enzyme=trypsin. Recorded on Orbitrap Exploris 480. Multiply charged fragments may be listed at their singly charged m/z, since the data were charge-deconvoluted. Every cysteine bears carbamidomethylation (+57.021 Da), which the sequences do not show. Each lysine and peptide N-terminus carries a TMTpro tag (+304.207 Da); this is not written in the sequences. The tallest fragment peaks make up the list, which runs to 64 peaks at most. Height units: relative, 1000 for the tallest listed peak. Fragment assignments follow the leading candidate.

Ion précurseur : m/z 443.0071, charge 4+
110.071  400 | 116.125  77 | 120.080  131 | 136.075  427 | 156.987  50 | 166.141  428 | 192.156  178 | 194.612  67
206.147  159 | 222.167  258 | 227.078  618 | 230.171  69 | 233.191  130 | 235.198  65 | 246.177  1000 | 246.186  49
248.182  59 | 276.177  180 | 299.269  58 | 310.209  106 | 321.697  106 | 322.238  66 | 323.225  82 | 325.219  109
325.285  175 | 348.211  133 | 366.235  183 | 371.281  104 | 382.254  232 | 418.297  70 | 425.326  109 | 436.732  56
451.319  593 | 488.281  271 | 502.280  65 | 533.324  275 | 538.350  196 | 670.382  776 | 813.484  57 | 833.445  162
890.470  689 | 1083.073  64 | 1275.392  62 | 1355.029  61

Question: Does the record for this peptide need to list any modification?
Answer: No, none.

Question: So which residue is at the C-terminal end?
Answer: K = lysine.

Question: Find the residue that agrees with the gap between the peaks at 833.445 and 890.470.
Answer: The gap equals 57.025 and corresponds to glycine (G), which has a residue mass of 57.021.

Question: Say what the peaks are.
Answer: {"y_1 +K": 451.319, "y_2 +S": 538.350, "b_1 +L": 418.297, "b_2 +D": 533.324, "b_3 +H": 670.382, "b_4 +Y": 833.445, "b_5 +G": 890.470, "b_6^2+ +I": 502.280, "y_3-H2O^2+": 310.209, "b_5-H2O^2+": 436.732, "imm(H)": 110.071, "imm(Y)": 136.075}

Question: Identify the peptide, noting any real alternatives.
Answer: LDHYGIEVSK, 99%

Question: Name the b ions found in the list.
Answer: b1, b2, b3, b4, b5 and b6.

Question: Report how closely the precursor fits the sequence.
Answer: theoretical_mz=443.0077; error=-1.3 ppm.

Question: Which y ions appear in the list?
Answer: y1 and y2.